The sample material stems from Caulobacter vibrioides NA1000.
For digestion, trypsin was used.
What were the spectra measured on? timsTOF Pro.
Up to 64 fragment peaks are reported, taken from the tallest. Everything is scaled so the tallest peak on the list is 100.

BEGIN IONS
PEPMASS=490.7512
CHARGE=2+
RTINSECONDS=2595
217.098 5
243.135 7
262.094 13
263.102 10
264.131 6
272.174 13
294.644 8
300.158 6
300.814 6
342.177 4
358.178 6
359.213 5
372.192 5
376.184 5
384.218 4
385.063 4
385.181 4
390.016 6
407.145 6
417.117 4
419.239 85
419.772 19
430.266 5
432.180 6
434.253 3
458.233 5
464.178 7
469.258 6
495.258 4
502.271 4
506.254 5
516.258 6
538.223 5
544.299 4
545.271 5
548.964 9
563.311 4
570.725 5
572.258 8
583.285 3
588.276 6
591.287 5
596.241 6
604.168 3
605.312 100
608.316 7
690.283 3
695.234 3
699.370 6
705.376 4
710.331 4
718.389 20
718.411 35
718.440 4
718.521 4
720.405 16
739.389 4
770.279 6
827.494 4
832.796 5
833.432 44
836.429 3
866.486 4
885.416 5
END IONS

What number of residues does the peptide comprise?
7 residues long.

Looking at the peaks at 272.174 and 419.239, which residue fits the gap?
gap=147.065; residue=phenylalanine (F); residue mass=147.068

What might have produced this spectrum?
#1 FDLWFPR (high)

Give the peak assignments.
263.102 = b2 | 272.174 = y2 | 294.644 = y4-NH3++ | 358.178 = b3-H2O | 376.184 = b3 | 419.239 = y3 | 605.312 = y4 | 718.411 = y5 | 833.432 = y6

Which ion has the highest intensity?
The peak at m/z 605.312 is the ion y4, which here means the last 4 residues (WFPR), charge 1+.

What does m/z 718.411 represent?
m/z 718.411 represents y5, namely the last 5 residues (LWFPR), charge 1+.